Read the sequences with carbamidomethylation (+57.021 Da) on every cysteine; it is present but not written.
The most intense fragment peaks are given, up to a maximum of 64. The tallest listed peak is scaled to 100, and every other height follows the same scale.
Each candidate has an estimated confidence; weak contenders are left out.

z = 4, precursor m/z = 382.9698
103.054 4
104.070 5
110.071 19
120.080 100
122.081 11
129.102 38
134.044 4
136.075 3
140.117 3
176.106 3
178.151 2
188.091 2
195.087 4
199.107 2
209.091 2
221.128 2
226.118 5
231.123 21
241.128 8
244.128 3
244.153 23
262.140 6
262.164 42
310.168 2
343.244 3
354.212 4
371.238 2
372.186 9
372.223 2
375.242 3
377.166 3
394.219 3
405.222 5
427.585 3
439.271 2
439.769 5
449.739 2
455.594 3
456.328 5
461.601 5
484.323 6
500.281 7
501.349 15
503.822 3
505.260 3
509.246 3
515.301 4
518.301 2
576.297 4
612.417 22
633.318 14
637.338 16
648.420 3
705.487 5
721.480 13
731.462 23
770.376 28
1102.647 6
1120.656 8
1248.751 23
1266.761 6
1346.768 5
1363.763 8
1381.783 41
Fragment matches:
y1	134.04
y2	262.14
y3	377.17
y4	505.26
y5	576.30
y6	633.32
y7	770.38
y8²⁺	449.74
y11³⁺	427.59
y12	1381.78
b3	405.22
b4	518.30
y2-H2O	244.13
y12-H2O	1363.76
b6-H2O²⁺	371.24
b7-H2O²⁺	439.77
a2	221.13
internal GAKD	372.19
internal KDK	372.22
internal KHGA	394.22
internal TRIL	484.32
imm. H	110.07
imm. F	120.08
Ranked matches:
1) FTRILKHGAKDKD, probability 99%
Mods: none | Theoretical neutral mass: 1527.8522 Da | Error: -1.3 ppm | Bonds covered: 12 of 12 | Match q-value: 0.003 | Precursor neutral mass: 1527.850 Da | Order not shown by the fragments: none

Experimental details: The study looks for mycobacterial peptides presented by HLA molecules on THP-1 macrophages infected with BCG, to find new tuberculosis vaccine antigens. HLA class I (W6/32) peptides were eluted from infected cells under several conditions (live or heat-killed BCG, with or without IFN-gamma plus anti-IL10, harvested at 1 or 7 days). Each sample was split into two HPLC fraction pools. Digestion: none; peptides measured without protease treatment. Analysis was carried out on Orbitrap Fusion Lumos.